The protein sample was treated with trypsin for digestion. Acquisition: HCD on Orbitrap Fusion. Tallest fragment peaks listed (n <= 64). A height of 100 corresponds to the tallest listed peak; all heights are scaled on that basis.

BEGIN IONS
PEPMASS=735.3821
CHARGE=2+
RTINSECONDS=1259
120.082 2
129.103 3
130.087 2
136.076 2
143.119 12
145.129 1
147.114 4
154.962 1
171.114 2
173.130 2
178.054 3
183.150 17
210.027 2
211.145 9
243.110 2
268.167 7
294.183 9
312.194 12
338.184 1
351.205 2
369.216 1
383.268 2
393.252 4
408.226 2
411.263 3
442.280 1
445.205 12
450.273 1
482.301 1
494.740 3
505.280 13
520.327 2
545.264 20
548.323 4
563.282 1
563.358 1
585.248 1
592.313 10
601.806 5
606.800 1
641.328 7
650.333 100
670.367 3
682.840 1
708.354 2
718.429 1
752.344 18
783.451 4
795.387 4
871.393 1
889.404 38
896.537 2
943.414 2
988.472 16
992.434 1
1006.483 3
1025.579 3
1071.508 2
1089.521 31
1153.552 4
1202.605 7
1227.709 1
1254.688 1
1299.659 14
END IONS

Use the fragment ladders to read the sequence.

Precursor: m/z 735.3821; charge: 2+; neutral mass: 1468.750 Da.

The y ladder begins at 19.018 (water plus a proton) and is read from the C-terminus:
y1 147.114: +128.096 = K
y2 294.183: +147.069 = F
y3 351.205: +57.022 = G
y4 408.226: +57.021 = G
y5 505.280: +97.054 = P
y6 592.313: +87.033 = S
y7 752.344: +160.031 = C(+57.02)
y8 889.404: +137.060 = H
y9 988.472: +99.068 = V
y10 1089.521: +101.049 = T
y11 1202.605: +113.084 = L/I
y12 1299.659: +97.054 = P
Last y ion to whole peptide (MH+): 170.10 = a gap (could be A + V, or G + L/I, in either order)

The b ladder begins at 1.007 (a proton) and is read from the N-terminus:
b2 171.114: +170.107 = a gap (could be A + V, or G + L/I, in either order)
b3 268.167: +97.053 = P
b5 482.301: +214.134 = a gap (could be L/I + T, in either order)
b7 718.429: +236.128 = a gap (could be H + V, in either order)

Result: <170.107>PLTVHC(cam)SPGGFK, incomplete where a mass is shown. I and L are not distinguished.

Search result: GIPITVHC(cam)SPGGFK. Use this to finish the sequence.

GI accounts for the 170.107 gap (calc. 170.106).
Its calculated mass is 1468.750 Da, and the precursor gives 1468.750.

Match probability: 99%
Interpreted peaks:
immonium F	120.082
y1-H2O	129.103
y1-NH3	130.087
a2	143.119
y1	147.114
b2	171.114
int(IP-CO)	183.150
int(IP)	211.145
b3	268.167
y2	294.183
int(PIT)	312.194
int(TVH)	338.184
y3	351.205
y4	408.226
int(PITV)	411.263
y8²⁺	445.205
b5	482.301
y9²⁺	494.740
y5	505.280
y10²⁺	545.264
int(PITVH)	548.323
b6-H2O	563.358
y6	592.313
y11²⁺	601.806
y12-H2O²⁺	641.328
y12²⁺	650.333
int(PITVHC(cam))	708.354
b7	718.429
y7	752.344
y8-H2O	871.393
y8	889.404
y9	988.472
y10-H2O	1071.508
y10	1089.521
y11	1202.605
y12	1299.659